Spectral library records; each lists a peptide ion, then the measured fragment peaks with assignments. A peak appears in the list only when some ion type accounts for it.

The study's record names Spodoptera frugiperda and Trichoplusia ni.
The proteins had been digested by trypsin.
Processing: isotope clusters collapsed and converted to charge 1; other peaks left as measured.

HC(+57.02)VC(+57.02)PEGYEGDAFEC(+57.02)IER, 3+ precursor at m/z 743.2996
120.0809(126)[imm. F] 136.0760(762)[imm. Y] 175.1194(238)[y1]
227.1029(255)[internal PE] 284.1245(103)[internal PEG] 298.0957(104)[b2]
304.1617(106)[y2] 350.1373(67)[internal EGY] 397.1656(219)[b3]
417.2473(123)[y3] 557.1970(923)[b4] 577.2752(444)[y4]
706.3195(697)[y5] 783.2937(221)[b6] 840.3131(945)[b7]
853.3907(999)[y6] 924.4218(801)[y7] 1003.3769(408)[b8]
1039.4509(184)[y8] 1096.4808(609)[y9] 1225.5125(519)[y10]
Assignment confidence: 99%

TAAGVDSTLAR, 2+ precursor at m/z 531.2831
145.0974(455)[a2] 173.0924(613)[b2] 175.1190(76)[y1]
244.1281(63)[b3] 301.1511(88)[b4] 547.3209(230)[y5]
662.3479(999)[y6] 761.4200(147)[y7] 818.4423(995)[y8]
889.4753(911)[y9]
Assignment confidence: 99%